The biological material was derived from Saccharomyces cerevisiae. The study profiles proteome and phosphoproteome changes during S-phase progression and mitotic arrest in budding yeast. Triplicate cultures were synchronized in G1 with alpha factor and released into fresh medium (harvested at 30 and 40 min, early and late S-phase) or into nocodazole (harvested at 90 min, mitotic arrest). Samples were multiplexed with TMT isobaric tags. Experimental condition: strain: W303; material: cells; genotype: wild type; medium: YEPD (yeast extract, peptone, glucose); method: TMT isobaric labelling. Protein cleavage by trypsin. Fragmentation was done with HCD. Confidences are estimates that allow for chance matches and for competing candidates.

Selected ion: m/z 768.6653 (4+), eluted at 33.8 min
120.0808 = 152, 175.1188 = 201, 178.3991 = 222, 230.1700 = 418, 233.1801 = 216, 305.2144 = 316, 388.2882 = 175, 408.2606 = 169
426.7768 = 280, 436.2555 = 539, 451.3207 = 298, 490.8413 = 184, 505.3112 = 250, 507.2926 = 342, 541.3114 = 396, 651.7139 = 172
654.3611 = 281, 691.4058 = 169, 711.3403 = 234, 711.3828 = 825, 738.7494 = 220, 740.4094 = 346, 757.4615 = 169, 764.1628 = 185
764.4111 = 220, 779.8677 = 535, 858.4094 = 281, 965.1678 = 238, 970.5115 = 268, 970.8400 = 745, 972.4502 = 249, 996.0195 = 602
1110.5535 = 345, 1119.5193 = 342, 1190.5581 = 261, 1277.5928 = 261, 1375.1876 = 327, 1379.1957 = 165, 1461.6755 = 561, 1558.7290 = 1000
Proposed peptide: [TMTpro]-K[TMTpro]DGGDK[TMTpro]PPSSAFNFSFNTSR
P(correct): 99%
Modifications: a TMTpro tag on the N-terminus, a TMTpro tag on K1 and a TMTpro tag on K6 | Share of listed intensity explained: 55% | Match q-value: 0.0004 | Protein's organism: Saccharomyces cerevisiae | Residues the ladder does not order: K1-D2, G3-D5, P8-S9, S15-S19
What each peak is: F immonium at 120.0808; y1 at 175.1188; intact tag at 305.2144; b2^2+ at 426.7768; b6^3+ at 505.3112; b5^2+ at 541.3114; b11^3+ at 651.7139; y6 at 711.3403; b13^3+ at 738.7494; b6^2+ at 757.4615; precursor-H2O^4+ at 764.1628; precursor-NH3^4+ at 764.4111; y14^2+ at 779.8677; y7 at 858.4094; y8 at 972.4502; y15^2+ at 996.0195; y18^2+ at 1110.5535; y9 at 1119.5193; y10 at 1190.5581; y11 at 1277.5928; y13 at 1461.6755; y14 at 1558.7290